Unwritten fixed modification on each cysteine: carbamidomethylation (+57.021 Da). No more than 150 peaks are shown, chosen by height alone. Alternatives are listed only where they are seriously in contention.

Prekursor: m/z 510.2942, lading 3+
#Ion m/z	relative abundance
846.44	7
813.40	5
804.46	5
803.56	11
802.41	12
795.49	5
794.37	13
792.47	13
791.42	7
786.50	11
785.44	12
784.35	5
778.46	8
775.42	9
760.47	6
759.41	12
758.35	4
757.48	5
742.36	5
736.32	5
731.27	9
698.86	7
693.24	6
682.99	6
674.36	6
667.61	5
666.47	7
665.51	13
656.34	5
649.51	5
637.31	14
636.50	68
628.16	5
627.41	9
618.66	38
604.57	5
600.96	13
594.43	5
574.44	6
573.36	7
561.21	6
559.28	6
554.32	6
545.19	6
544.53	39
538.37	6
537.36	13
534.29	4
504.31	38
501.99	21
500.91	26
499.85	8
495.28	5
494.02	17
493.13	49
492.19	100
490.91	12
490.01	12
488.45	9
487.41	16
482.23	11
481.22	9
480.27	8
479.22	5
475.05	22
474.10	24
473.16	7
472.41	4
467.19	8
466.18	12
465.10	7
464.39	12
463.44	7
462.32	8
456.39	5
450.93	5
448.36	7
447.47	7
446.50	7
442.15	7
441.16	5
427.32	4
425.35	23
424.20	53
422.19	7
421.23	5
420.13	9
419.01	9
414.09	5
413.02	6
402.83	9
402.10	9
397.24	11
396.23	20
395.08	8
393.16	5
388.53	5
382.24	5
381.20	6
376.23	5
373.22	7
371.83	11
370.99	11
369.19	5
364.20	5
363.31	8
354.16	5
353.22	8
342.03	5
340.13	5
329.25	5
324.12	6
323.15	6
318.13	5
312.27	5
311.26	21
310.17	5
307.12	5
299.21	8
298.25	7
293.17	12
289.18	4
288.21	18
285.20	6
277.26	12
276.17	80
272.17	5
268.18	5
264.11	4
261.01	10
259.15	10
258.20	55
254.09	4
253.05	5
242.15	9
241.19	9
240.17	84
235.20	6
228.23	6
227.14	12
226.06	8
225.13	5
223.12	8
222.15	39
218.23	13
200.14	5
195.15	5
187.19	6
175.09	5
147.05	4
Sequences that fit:
1. EKAILQATLREEK (0.99)
Modified residues: none
Chemical formula: C66H117N19O22
Precursor error: -0.8 ppm
Matched intensity: 29%
Cleavages seen: 9 of 12
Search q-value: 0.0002
Source protein: Aminoacyl tRNA synthase complex-interacting multifunctional protein 1 (AIMP1, Q12904)
Residues: 34-46
Organism: Homo sapiens
Fragment ions:
  147.05 y1
  240.17 b2-H2O
  258.20 b2
  276.17 y2
  311.26 b3-H2O
  329.25 b3
  424.20 y7^2+ or b4-H2O
  504.31 precursor-H2O^3+
  537.36 b5-H2O
  544.53 y9^2+
  561.21 y4
  600.96 y10^2+
  627.41 b11^2+ or y11-H2O^2+
  636.50 y11^2+
  674.36 y5
  775.42 y6
  846.44 y7

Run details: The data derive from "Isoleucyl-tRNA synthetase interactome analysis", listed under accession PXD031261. The sample is from Homo sapiens. Sample details: strain: HEK293T; material: cells (anti-Flag affinity purification eluate); treatment: bait: Flag-tagged IARS1 construct; extract: anti-Flag immunoprecipitation, in-gel trypsin digest. The protease here was trypsin. The instrument used was Orbitrap Fusion Lumos. Fragment tolerance: 0.5 m/z.